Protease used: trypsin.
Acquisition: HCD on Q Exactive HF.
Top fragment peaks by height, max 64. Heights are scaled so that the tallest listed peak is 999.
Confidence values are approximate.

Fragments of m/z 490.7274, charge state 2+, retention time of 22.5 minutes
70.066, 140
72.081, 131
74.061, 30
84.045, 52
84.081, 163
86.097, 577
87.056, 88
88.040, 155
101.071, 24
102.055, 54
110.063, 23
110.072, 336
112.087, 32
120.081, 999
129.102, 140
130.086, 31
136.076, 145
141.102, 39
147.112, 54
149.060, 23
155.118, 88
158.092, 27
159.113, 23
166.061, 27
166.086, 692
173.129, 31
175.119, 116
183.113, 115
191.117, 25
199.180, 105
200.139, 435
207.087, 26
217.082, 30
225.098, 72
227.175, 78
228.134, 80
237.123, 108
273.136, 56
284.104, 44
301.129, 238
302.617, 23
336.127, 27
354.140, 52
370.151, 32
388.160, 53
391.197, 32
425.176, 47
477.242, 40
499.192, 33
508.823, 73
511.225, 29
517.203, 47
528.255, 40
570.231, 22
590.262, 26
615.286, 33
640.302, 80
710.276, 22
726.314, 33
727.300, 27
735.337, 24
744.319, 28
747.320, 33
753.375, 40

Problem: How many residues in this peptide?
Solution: Peptide length = 8 residues.

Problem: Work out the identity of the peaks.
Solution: E-H2O immonium = 84.045, L/I immonium = 86.097, a(1) = 87.056, E immonium = 102.055, H immonium = 110.072, F immonium = 120.081, Y immonium = 136.076, y(1) = 166.086, a(2) = 200.139, HS-H2O internal = 207.087, SE internal = 217.082, HS internal = 225.098, b(2) = 228.134, y(2) = 237.123, YH-CO internal = 273.136, YH internal = 301.129, HSE-H2O internal = 336.127, HSE internal = 354.140, YHS-H2O internal = 370.151, YHS internal = 388.160, b(3) = 391.197, HSEA internal = 425.176, b(4)-NH3 = 511.225, YHSE internal = 517.203, b(4) = 528.255, y(5) = 590.262, b(5) = 615.286, b(6)-H2O = 726.314, b(6)-NH3 = 727.300

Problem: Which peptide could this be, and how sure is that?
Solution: NLYHSEAF
P(correct): 0.98
Alternative assignments: none close

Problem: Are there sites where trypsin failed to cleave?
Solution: There are none.

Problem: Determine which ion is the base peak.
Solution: Ion F immonium is the peak at m/z 120.081: the immonium ion of phenylalanine.

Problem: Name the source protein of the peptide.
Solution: Alpha-1-antiproteinase (SERPINA1, P34955, Bos taurus), residues 158 to 165.

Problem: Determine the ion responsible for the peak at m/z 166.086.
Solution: The signal at m/z 166.086 corresponds to y(1), namely the last residue (F), charge 1+.